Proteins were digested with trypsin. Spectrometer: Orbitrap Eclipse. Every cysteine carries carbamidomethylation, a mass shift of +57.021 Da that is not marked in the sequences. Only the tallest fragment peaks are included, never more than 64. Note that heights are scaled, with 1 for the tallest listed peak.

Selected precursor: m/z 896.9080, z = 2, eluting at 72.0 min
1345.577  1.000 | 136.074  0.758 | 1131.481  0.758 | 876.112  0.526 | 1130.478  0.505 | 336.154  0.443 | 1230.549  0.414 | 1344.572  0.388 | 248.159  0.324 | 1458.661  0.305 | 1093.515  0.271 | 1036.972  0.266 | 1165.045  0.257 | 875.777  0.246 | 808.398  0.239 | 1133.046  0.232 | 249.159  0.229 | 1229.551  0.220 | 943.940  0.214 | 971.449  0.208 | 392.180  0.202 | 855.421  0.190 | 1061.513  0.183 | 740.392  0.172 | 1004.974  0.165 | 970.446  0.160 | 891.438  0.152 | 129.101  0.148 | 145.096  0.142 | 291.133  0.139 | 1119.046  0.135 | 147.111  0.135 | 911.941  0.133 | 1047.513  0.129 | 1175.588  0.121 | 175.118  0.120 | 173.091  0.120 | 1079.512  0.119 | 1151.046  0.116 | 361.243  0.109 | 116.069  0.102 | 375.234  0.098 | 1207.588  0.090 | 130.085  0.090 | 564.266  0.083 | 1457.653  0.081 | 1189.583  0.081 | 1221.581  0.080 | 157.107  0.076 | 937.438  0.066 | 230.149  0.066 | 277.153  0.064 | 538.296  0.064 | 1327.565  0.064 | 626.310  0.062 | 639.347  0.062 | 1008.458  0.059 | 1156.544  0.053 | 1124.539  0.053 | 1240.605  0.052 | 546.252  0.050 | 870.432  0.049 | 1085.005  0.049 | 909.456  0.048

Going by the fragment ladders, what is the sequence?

The precursor at m/z 896.9080 with charge 2+ has a neutral mass of 1791.801 Da.

y series from the C-terminal end, starting value H2O + H+ (19.018):
y1 175.118: +156.100 = R
y3 375.234: +200.116 = possibly L/I + S, or T + V (order not shown)
y4 538.296: +163.062 = Y
y5 639.347: +101.051 = T
y6 740.392: +101.045 = T
y7 855.421: +115.029 = D
y8 970.446: +115.025 = D
y9 1130.478: +160.032 = C(+57.02)
y10 1229.551: +99.073 = V
y11 1344.572: +115.021 = D
y12 1457.653: +113.081 = L/I
Last y ion to whole peptide (MH+): 335.16 = an unresolved gap

b ladder (N-terminus first), start = proton (1.007):
b2 173.091: +172.084 = possibly A + T (order not shown)
b3 336.154: +163.063 = Y
b5 564.266: +228.112 = possibly D + L/I, or E + V, or M + P (order not shown)

These steps get as far as <172.084>YLDVCDDTTY<200.116>R, leaving the gaps open. Leu and Ile weigh the same, so both are written L.

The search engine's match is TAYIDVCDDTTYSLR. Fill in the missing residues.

172.084 = TA (calculated 172.085)
200.116 = SL (calculated 200.116)
Whole peptide: calculated 1791.799 Da, measured 1791.801.

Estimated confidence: near certain, 99%
Assigned peaks: 175.118 (y1); 375.234 (y3); 538.296 (y4); 639.347 (y5); 740.392 (y6); 855.421 (y7); 970.446 (y8); 1130.478 (y9); 1229.551 (y10); 1344.572 (y11); 1457.653 (y12); 173.091 (b2); 336.154 (b3); 564.266 (b5); 157.107 (y1-H2O); 546.252 (b5-H2O); 145.096 (a2); 392.180 (internal-YID); 136.074 (immonium Y)